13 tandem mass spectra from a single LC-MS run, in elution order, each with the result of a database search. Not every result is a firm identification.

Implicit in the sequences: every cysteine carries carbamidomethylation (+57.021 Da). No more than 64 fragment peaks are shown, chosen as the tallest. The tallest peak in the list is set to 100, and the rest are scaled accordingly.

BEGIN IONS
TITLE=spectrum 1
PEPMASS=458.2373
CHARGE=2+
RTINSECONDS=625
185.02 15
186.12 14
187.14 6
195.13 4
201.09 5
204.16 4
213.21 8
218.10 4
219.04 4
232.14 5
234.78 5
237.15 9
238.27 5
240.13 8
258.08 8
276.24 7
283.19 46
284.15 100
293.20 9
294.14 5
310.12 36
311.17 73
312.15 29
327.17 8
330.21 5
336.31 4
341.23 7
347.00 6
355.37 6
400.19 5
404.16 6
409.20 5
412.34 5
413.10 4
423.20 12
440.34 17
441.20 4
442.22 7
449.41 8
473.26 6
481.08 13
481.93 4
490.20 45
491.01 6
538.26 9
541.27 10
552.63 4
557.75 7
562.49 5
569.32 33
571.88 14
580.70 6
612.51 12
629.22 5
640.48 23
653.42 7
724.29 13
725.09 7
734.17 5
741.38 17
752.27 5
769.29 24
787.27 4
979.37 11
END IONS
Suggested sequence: none found
Precursor neutral mass: 914.460 Da

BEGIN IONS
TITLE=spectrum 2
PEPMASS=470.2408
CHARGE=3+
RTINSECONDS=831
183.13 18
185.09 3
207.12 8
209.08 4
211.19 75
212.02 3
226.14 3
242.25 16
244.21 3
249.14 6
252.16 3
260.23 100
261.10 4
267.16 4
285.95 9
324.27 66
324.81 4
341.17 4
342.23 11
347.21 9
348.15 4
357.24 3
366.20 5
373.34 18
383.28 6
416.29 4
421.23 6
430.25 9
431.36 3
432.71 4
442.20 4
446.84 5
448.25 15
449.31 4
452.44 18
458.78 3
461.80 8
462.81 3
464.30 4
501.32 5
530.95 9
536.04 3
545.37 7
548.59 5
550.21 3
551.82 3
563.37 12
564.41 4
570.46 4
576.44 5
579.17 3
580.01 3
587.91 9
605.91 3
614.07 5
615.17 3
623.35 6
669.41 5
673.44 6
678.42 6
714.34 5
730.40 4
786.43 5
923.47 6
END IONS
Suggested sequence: AYNHHIQELQR (prob. 90%)
PTMs: none
Explained intensity: 11%
Precursor neutral mass: 1407.701 Da
Interpreted peaks:
mz,ion
416.29,y3
545.37,y4
673.44,y5
786.43,y6
923.47,y7
530.95,y8++
587.91,y9++
669.41,y10++
623.35,b5
207.12,a2

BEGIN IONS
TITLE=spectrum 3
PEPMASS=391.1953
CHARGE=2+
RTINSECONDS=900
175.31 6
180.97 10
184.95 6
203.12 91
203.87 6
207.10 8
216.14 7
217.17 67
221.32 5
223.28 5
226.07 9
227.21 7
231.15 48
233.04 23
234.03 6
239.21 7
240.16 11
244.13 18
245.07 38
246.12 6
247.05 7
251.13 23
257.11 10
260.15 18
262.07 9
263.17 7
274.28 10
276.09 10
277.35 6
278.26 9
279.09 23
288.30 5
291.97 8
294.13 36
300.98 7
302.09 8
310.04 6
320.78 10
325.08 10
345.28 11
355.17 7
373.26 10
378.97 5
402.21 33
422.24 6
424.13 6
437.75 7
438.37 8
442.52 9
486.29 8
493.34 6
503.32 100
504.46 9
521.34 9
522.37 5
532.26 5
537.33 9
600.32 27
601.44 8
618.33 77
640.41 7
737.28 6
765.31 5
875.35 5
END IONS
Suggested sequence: YDTGAVR (prob. 98%)
PTMs: none
Explained intensity: 34%
Precursor neutral mass: 780.376 Da
Interpreted peaks:
mz,ion
274.28,y2
345.28,y3
402.21,y4
503.32,y5
618.33,y6
279.09,b2
257.11,y2-NH3
486.29,y5-NH3
600.32,y6-H2O
251.13,a2
504.46,y5 M+1
601.44,y6-H2O M+1

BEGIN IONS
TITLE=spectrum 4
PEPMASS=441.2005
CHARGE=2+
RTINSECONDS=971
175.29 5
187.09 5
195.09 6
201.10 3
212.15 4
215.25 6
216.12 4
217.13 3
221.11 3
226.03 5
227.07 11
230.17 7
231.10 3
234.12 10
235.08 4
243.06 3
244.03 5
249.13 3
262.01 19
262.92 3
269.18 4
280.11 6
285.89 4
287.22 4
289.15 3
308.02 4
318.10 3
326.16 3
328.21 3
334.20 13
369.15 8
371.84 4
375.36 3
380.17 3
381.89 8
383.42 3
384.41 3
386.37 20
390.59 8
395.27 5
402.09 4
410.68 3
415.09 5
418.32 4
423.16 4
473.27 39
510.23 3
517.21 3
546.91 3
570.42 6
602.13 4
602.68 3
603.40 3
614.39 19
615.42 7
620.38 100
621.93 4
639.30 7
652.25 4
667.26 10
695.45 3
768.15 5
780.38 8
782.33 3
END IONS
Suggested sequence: TCFSPNR (prob. 95%)
PTMs: only the fixed ones
Explained intensity: 44%
Precursor neutral mass: 880.386 Da
Interpreted peaks:
mz,ion
175.29,y1
289.15,y2
386.37,y3
473.27,y4
620.38,y5
780.38,y6
262.01,b2
244.03,b2-H2O
234.12,a2

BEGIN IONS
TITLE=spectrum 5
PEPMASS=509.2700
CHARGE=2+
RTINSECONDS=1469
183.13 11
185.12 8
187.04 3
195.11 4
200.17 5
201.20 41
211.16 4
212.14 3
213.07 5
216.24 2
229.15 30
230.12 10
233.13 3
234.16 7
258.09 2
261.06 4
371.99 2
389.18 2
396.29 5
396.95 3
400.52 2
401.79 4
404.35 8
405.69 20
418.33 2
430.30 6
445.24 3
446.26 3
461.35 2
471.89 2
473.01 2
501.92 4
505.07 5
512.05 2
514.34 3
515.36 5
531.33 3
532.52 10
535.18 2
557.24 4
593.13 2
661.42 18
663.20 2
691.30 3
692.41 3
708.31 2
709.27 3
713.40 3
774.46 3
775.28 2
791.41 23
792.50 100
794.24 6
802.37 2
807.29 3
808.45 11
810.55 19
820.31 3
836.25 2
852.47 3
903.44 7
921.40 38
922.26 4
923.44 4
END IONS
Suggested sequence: unassigned
Precursor neutral mass: 1016.525 Da

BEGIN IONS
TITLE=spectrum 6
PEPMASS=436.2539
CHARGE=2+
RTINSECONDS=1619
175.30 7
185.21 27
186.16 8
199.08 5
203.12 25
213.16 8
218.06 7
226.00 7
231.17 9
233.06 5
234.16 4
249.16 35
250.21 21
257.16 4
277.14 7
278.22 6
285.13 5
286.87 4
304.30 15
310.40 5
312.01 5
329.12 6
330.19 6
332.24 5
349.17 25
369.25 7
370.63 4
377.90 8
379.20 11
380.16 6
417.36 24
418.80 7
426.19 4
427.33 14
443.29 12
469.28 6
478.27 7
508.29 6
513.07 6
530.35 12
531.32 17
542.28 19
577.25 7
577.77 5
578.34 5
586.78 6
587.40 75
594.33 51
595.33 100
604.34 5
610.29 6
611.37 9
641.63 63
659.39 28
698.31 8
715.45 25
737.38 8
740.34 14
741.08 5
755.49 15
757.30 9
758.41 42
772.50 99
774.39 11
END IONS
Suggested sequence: VGQGLIER (prob. 98%)
PTMs: none
Explained intensity: 27%
Precursor neutral mass: 870.493 Da
Interpreted peaks:
mz,ion
175.30,y1
304.30,y2
417.36,y3
530.35,y4
587.40,y5
715.45,y6
772.50,y7
285.13,b3
755.49,y7-NH3

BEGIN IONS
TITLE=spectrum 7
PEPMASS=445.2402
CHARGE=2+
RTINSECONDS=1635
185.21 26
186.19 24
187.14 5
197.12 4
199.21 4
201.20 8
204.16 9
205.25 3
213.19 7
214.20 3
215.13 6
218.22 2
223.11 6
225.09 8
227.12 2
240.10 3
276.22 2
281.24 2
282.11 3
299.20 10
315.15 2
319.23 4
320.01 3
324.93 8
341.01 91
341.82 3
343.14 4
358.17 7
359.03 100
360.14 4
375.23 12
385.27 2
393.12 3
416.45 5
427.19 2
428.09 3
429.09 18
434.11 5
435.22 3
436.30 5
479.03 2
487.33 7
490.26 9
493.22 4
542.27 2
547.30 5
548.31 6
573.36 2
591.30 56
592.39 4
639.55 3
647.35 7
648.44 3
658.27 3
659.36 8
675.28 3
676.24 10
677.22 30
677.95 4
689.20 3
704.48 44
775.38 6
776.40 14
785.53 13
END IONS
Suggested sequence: NAITDVTR (prob. 95%)
PTMs: none
Explained intensity: 24%
Precursor neutral mass: 888.466 Da
Interpreted peaks:
mz,ion
276.22,y2
375.23,y3
490.26,y4
591.30,y5
704.48,y6
775.38,y7
299.20,b3
358.17,y3-NH3
573.36,y5-H2O
281.24,b3-H2O
282.11,b3-NH3
592.39,y5 M+1

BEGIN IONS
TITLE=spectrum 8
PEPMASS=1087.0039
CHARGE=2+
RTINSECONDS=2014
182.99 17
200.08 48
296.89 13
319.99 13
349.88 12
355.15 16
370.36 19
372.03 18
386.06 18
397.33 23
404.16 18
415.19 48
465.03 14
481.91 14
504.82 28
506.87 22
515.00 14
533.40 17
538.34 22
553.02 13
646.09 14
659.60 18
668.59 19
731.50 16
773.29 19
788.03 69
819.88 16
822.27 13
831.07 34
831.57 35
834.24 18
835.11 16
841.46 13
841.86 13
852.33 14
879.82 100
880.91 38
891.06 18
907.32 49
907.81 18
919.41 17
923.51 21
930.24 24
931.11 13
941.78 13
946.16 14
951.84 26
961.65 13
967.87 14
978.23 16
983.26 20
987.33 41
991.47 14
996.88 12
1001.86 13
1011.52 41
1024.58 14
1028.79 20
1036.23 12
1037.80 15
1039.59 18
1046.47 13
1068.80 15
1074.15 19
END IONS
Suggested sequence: AQNTPSPGQAQADSSSLEQEK (prob. 95%)
PTMs: none
Explained intensity: 32%
Precursor neutral mass: 2171.993 Da
Interpreted peaks:
mz,ion
404.16,y3
533.40,y4
907.32,y8
788.03,y15++
831.57,y16++
879.82,y17++
987.33,y19++
200.08,b2
415.19,b4
182.99,b2-NH3

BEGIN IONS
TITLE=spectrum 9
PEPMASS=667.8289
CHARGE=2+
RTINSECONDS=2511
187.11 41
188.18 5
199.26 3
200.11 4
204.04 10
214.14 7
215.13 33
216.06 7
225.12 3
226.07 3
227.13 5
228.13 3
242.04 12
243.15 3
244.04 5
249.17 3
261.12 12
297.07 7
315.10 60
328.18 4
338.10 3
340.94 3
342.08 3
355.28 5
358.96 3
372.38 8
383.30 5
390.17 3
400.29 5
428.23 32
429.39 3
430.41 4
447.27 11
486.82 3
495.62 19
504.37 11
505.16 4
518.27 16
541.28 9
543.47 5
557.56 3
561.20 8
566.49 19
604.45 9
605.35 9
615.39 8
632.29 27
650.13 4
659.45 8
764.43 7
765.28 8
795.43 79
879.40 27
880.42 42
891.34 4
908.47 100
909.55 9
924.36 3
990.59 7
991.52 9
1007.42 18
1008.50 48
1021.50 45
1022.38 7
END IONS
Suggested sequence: no peptide assigned
Precursor neutral mass: 1333.643 Da

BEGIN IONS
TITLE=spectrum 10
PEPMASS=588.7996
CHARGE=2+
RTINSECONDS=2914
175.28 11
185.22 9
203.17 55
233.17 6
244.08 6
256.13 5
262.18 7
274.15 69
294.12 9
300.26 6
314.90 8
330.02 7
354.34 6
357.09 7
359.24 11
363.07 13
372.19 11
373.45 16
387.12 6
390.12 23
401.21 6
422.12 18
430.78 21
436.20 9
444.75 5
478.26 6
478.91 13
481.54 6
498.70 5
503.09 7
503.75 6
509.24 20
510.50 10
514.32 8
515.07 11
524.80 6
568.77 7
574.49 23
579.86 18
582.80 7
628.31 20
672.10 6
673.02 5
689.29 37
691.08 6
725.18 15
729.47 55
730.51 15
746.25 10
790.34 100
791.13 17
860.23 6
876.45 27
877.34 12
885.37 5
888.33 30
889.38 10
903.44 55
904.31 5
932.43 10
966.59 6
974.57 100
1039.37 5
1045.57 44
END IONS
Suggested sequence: not identified
Precursor neutral mass: 1175.585 Da

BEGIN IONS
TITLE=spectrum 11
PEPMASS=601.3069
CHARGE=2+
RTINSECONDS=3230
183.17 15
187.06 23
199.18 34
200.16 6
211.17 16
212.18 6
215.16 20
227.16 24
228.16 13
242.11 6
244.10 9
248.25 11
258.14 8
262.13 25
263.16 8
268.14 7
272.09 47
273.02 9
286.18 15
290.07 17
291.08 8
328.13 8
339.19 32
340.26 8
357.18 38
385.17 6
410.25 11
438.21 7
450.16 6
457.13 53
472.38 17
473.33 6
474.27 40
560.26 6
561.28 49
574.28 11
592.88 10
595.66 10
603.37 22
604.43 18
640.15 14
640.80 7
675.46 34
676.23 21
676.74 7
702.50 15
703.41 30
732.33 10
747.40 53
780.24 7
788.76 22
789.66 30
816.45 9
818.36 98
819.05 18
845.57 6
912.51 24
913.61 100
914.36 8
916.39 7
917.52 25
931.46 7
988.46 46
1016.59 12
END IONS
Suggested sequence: CEPIVMTVPR (prob. 55%); other (prob. 45%)
Precursor neutral mass: 1200.599 Da
Interpreted peaks:
mz,ion
272.09,y2
472.38,y4
603.37,y5
702.50,y6
912.51,y8
457.13,y8++
290.07,b2
262.13,a2
473.33,y4 M+1

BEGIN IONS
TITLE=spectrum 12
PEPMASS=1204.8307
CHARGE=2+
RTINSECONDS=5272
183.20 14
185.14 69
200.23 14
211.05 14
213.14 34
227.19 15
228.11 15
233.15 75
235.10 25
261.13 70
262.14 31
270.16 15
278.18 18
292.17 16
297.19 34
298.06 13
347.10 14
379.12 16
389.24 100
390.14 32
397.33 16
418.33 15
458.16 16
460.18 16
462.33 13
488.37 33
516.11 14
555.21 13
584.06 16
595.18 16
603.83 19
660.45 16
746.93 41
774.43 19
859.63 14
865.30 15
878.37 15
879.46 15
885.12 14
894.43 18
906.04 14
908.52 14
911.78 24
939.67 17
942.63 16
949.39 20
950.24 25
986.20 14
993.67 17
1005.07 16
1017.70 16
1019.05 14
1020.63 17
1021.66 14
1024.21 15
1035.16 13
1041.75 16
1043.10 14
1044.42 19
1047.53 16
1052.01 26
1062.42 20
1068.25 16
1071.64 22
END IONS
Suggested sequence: none found
Precursor neutral mass: 2407.647 Da

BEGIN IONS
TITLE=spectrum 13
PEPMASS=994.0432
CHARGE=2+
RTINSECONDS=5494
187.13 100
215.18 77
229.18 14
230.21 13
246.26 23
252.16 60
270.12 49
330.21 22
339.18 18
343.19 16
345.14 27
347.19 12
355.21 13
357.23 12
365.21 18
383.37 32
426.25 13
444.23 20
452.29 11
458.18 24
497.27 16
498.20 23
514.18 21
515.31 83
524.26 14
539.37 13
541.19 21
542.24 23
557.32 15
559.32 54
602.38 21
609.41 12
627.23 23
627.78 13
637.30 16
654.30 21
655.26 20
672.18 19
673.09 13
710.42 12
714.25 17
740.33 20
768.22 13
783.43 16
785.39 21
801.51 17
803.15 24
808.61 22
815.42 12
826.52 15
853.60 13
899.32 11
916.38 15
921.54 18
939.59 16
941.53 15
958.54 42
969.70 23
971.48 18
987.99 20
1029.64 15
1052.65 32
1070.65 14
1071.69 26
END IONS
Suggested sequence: unassigned
Precursor neutral mass: 1986.072 Da

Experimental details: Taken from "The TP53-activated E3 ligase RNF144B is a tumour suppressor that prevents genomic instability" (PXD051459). The analysed material came from Mus musculus. Recorded for this sample: material: oncogene-expressing (E1A, HRas G12V) mouse embryonic fibroblasts; genotype: Rnf144b knockdown (shRNA); medium: DMEM with 10% FBS. The digestion used trypsin. MS/MS on Orbitrap Eclipse, fragmentation by HCD. Fragment masses are of low resolution, good to about 0.5 m/z.